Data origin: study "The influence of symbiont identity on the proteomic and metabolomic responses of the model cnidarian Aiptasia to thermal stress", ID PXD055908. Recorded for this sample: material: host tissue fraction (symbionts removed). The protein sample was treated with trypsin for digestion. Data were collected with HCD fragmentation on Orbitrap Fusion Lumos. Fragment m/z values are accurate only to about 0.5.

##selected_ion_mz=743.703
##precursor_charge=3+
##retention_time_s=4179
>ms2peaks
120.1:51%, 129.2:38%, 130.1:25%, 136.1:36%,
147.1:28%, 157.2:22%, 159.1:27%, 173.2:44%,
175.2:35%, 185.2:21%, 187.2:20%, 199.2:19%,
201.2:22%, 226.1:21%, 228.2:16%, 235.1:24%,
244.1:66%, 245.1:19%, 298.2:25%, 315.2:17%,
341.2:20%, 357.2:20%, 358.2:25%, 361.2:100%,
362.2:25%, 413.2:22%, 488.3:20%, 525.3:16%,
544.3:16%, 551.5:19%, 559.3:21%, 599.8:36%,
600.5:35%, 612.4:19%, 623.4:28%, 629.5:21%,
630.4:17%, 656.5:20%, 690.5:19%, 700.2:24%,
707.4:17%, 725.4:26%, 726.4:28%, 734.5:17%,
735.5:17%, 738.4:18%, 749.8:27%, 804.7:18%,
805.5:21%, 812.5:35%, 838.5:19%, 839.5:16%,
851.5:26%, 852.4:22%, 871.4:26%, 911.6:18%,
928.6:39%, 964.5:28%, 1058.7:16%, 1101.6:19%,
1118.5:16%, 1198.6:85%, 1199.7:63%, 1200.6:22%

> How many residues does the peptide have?
Residues: 19.

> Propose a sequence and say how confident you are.
SSSINDQVSLPHLLDFDWR
Reliability: firm

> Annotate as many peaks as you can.
361.2 y2 | 1198.6 y9 | 244.1 b3-H2O | 1199.7 y9 M+1 | 120.1 F immonium | 599.8 y9 2+ | 175.2 y1 | 623.4 y4 | 964.5 y7 | 147.1 a2 | 749.8 y12 2+ | 159.1 W immonium | 851.5 y6 | 362.2 y2 M+1 | 700.2 y11 2+ | 157.2 y1-H2O or b2-H2O | 357.2 b4-H2O | 656.5 y10 2+ | 551.5 y8 2+ | 1101.6 y8 | 738.4 y5

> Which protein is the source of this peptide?
COMM domain-containing protein (A0A913WSZ4), residues 113 to 131.